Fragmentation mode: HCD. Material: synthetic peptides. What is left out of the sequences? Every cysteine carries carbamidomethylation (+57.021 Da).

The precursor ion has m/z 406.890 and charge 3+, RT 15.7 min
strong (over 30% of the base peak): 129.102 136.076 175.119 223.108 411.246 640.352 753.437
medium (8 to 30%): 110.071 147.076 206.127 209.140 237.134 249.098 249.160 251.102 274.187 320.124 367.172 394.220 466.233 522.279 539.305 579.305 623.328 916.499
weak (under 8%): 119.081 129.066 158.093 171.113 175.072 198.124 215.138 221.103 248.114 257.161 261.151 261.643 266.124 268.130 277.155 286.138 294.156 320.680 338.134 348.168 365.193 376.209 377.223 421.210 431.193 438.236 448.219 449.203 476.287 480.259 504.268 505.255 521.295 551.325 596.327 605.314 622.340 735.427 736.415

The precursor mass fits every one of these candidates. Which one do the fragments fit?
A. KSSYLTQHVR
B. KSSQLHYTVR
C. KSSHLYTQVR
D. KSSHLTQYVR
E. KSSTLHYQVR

Candidate A. b and y ions that find a matching peak: 11 for A, 3 for B, 4 for C, 4 for D and 3 for E.

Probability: 0.99
Fragment ions:
| m/z | ion |
|---|---|
| 110.071 | imm H |
| 136.076 | imm Y |
| 147.076 | internal SS-28 |
| 158.093 | y1-17 |
| 175.072 | internal SS |
| 175.119 | y1 |
| 198.124 | b2-18 |
| 206.127 | y3^2 |
| 209.140 | internal HV-28 |
| 215.138 | internal LT |
| 223.108 | internal SY-28 |
| 237.134 | internal HV |
| 249.160 | internal YL-28 |
| 251.102 | internal SY |
| 257.161 | y2-17 |
| 261.643 | y4-17^2 |
| 266.124 | internal QH |
| 274.187 | y2 |
| 277.155 | internal YL |
| 286.138 | b3-17 |
| 320.124 | internal SSY-18 |
| 320.680 | y5^2 |
| 338.134 | internal SSY |
| 365.193 | internal QHV |
| 367.172 | internal TQH |
| 377.223 | y6^2 |
| 394.220 | y3-17 |
| 411.246 | y3 |
| 438.236 | a4 |
| 448.219 | b4-18 |
| 449.203 | b4-17 |
| 466.233 | b4 |
| 480.259 | internal LTQH |
| 521.295 | y4-18 |
| 522.279 | y4-17 |
| 539.305 | y4 |
| 622.340 | y5-18 |
| 623.328 | y5-17 |
| 640.352 | y5 |
| 735.427 | y6-18 |
| 736.415 | y6-17 |
| 753.437 | y6 |
| 916.499 | y7 |